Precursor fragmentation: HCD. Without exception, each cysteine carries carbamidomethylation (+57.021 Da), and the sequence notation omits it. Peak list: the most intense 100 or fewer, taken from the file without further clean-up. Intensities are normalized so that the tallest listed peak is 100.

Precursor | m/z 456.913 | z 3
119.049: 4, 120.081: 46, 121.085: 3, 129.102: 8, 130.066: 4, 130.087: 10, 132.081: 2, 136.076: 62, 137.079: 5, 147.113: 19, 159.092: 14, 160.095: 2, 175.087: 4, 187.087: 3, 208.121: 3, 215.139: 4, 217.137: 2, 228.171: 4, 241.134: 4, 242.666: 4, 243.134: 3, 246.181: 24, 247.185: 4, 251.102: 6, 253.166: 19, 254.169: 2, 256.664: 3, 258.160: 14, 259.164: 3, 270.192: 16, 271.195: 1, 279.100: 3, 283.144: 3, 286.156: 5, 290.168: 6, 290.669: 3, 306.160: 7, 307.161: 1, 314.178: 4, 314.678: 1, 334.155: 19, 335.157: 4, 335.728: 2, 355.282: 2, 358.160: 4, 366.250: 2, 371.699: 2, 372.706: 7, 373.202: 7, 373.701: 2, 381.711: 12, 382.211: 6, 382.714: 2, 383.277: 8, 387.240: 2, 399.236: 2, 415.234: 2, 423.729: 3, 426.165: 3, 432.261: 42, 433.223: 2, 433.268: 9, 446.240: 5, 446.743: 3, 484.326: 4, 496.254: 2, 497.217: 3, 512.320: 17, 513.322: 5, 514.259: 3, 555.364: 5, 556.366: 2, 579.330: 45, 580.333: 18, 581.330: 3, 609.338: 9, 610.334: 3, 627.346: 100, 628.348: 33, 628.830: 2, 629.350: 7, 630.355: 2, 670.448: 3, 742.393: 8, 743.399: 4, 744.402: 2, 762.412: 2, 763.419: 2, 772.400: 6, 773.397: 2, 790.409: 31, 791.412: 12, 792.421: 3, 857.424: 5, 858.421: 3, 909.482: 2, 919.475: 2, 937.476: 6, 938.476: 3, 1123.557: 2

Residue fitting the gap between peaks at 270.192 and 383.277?
The separation is 113.085, consistent with leucine or isoleucine (L/I) at residue mass 113.084.

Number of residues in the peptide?
10 residues long.

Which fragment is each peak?
147.113 y1
246.181 y2
432.261 y3
579.330 y4
290.168 y4^2+
742.393 y5
371.699 y5^2+
857.424 y6
270.192 b2
383.277 b3
512.320 b4
256.664 b4^2+
627.346 b5
314.178 b5^2+
790.409 b6
937.476 b7
1123.557 b8
129.102 y1-H2O
130.087 y1-NH3
228.171 y2-H2O
415.234 y3-NH3
208.121 y3-NH3^2+
253.166 b2-NH3
366.250 b3-NH3
609.338 b5-H2O
772.400 b6-H2O
919.475 b7-H2O
355.282 a3
484.326 a4
762.412 a6
909.482 a7
215.139 internal-LE-CO
243.134 internal-LE
251.102 internal-DY-CO
258.160 internal-WV-CO
279.100 internal-DY
286.156 internal-WV
306.160 internal-FW-CO
334.155 internal-FW
358.160 internal-LED
399.236 internal-RLE
426.165 internal-DYF
433.223 internal-FWV
497.217 internal-YFW
514.259 internal-RLED
120.081 imm F
136.076 imm Y
159.092 imm W
121.085 imm F iso1
137.079 imm Y iso1
160.095 imm W iso1
247.185 y2 iso1
254.169 b2-NH3 iso1
259.164 internal-WV-CO iso1
271.195 b2 iso1
290.669 y4^2+ iso1
307.161 internal-FW-CO iso1
314.678 b5^2+ iso1
335.157 internal-FW iso1
433.268 y3 iso1
513.322 b4 iso1
580.333 y4 iso1
628.348 b5 iso1
629.350 b5 iso2
630.355 b5 iso3
743.399 y5 iso1
744.402 y5 iso2
763.419 a6 iso1
773.397 b6-H2O iso1
791.412 b6 iso1
792.421 b6 iso2
858.421 y6 iso1
938.476 b7 iso1

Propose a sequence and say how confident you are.
LRLEDYFWVK 99%

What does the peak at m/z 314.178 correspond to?
m/z 314.178 corresponds to b5^2+, i.e. the first 5 residues (LRLED), charge 2+.

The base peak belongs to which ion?
Assignment for m/z 627.346: b5, i.e. the first 5 residues (LRLED), charge 1+.

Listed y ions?
y1, y2, y3, y4, y5 and y6.

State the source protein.
CMP-N-acetylneuraminate-beta-galactosamide-alpha-2,3-sialyltransferase 4 (ST3GAL4, Q11206), residues 70 to 79.